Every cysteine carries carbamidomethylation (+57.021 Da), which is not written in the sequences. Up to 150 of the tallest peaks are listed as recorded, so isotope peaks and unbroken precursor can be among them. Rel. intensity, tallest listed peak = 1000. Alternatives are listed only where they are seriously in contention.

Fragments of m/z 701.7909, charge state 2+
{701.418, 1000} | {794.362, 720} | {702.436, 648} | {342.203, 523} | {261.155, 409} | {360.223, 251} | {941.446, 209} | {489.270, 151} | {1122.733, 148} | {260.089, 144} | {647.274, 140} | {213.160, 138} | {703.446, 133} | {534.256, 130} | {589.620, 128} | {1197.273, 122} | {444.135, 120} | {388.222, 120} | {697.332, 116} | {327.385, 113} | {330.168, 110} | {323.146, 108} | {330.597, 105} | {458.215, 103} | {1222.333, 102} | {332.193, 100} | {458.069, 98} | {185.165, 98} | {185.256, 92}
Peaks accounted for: y2 = 261.155, y3 = 332.193, y5 = 534.256, y7 = 794.362, y8 = 941.446, b3 = 260.089, b5-H2O = 444.135
Best candidate: SGDSDFPYSDANK
Posterior probability: 99%
Runners-up: nothing close
Formula: C59H83N15O25
Calculated monoisotopic mass: 1401.5685 Da
Precursor mass error: -0.9 ppm
Share of listed intensity explained: 29%
Bond coverage: 6 of 12
Precursor neutral mass: 1401.567 Da
Residues whose order the peaks leave open: S1-D3, S4-D5, P7-Y8, S9-D10, N12-K13

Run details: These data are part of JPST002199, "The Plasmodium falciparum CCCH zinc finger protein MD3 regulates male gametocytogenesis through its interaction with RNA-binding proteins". Proteolysis was carried out with trypsin. Fragmentation technique: HCD.